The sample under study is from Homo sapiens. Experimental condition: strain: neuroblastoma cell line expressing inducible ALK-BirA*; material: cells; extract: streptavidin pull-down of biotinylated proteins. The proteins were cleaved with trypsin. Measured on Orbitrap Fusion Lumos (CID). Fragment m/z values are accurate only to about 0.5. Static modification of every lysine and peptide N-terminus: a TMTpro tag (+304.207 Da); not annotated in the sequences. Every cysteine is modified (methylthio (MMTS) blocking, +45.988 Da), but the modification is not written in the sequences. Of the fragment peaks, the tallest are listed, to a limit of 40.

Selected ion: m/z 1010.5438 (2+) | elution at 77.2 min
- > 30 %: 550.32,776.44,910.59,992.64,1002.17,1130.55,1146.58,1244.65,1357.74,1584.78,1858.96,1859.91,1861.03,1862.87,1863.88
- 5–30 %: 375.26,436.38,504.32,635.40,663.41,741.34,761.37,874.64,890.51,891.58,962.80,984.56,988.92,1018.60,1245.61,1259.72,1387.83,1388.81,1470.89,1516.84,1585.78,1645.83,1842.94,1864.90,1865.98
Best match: MNLLNQQIQEELSR, 99%
PTMs: only the fixed ones | Chemical formula: C79[13C]7H147N23[15N]2O28S | Precursor error: -0.7 ppm | Order not fixed by the main ion series: L12-R14
Peaks accounted for:
- 1244.65: y10
- 776.44: b4
- 1357.74: y11
- 1146.58: b7
- 1130.55: y9
- 1584.78: y13
- 550.32: b2
- 874.64: y7
- 1259.72: b8
- 663.41: b3
- 890.51: b5
- 761.37: y6
- 1470.89: y12
- 1585.78: y13 isotope
- 1245.61: y10 isotope
- 375.26: y3
- 1645.83: b11
- 436.38: b1
- 1516.84: b10
- 504.32: y4
- 1388.81: b9 isotope
- 1018.60: b6
- 1387.83: b9
- 984.56: y8-H2O
- 635.40: a3
- 891.58: b5 isotope